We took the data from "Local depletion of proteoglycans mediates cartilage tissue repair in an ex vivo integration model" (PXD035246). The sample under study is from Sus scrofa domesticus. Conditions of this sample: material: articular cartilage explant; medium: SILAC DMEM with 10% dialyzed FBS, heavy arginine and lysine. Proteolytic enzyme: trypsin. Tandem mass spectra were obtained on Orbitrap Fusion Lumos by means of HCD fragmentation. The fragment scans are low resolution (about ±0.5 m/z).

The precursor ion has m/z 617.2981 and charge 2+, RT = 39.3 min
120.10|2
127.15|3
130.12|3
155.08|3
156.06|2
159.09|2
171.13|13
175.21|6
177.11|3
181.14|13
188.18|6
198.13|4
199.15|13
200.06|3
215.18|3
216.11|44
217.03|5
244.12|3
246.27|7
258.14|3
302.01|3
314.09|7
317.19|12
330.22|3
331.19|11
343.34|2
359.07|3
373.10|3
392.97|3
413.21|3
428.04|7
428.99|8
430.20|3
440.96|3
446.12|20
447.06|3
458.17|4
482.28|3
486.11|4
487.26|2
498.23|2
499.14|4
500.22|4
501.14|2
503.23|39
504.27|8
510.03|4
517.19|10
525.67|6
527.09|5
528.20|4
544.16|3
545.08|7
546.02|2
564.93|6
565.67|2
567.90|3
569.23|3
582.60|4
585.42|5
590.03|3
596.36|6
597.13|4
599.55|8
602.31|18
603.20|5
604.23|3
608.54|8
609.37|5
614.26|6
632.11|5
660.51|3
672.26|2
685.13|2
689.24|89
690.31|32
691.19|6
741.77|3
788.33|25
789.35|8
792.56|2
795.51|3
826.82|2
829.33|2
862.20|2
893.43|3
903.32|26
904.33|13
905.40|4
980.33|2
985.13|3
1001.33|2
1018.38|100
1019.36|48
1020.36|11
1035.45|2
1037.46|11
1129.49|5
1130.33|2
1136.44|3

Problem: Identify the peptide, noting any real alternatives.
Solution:
- SQDDVSVWAAR	99%

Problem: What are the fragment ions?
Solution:
159.09  W immonium
175.21  y1
188.18  a2
198.13  b2-H2O
199.15  b2-NH3
216.11  b2
246.27  y2
314.09  b3-NH3
317.19  y3
331.19  b3
428.04  b4-H2O
428.99  b4-NH3
446.12  b4
447.06  b4 M+1
503.23  y4
504.27  y4 M+1
517.19  a5
527.09  b5-H2O
545.08  b5
546.02  b5 M+1
602.31  y5
603.20  y5 M+1
608.54  parent-H2O²⁺
614.26  b6-H2O
632.11  b6
672.26  y6-NH3
689.24  y6
690.31  y6 M+1
788.33  y7
789.35  y7 M+1
903.32  y8
904.33  y8 M+1
1018.38  y9
1019.36  y9 M+1
1129.49  y10-NH3
1130.33  y10-NH3 M+1

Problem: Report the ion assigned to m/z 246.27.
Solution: The ion at m/z 246.27 is y2, corresponding to the last 2 residues (AR), charge 1+.

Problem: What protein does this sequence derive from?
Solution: VWFA domain-containing protein (A0A8D1GD92), residues 642 to 652; the same sequence is also encoded elsewhere (other genes: 19).